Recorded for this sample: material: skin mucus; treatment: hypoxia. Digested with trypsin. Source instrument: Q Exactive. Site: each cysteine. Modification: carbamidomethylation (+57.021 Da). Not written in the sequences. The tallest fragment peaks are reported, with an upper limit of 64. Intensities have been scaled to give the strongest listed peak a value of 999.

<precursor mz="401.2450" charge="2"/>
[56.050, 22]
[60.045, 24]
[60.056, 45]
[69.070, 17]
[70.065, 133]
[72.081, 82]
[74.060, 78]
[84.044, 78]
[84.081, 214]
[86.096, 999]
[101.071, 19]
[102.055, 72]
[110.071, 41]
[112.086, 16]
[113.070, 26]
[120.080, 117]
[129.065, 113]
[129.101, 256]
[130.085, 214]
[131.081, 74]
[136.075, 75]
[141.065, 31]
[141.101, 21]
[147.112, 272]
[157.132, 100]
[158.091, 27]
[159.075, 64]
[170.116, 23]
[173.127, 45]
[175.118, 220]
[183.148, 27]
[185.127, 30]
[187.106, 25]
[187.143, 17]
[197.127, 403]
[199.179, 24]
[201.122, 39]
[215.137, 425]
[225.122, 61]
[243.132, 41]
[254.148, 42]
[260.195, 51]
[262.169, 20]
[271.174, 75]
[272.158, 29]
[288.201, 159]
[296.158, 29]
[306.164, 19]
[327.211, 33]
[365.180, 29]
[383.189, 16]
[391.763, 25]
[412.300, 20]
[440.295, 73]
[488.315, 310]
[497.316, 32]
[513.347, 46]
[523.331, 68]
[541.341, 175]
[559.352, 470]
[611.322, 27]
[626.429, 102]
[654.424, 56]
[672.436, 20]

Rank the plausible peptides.
#1 EIASLIR (highly likely)
#2 ELKGINK (less likely)
More than one sequence is compatible with the scan.

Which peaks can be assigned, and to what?
175.118 is y1, 288.201 is y2, 488.315 is y4, 559.352 is y5, 672.436 is y6, 243.132 is b2, 158.091 is y1-NH3, 271.174 is y2-NH3, 541.341 is y5-H2O, 654.424 is y6-H2O, 225.122 is b2-H2O, 296.158 is b3-H2O, 383.189 is b4-H2O, 102.055 is a1, 215.137 is a2, 131.081 is AS-CO internal, 141.065 is AS-H2O internal, 157.132 is IA-CO internal, 159.075 is AS internal, 173.127 is SL-CO internal, 185.127 is IA internal, 201.122 is SL internal, 254.148 is IAS-H2O internal, 272.158 is IAS internal, 60.045 is immonium S, 84.044 is immonium E-H2O, 86.096 is immonium L/I, 112.086 is immonium R-NH3

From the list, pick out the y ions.
y1, y2, y4, y5 and y6.

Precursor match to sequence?
The expected m/z is 401.2451, making the error -0.2 ppm.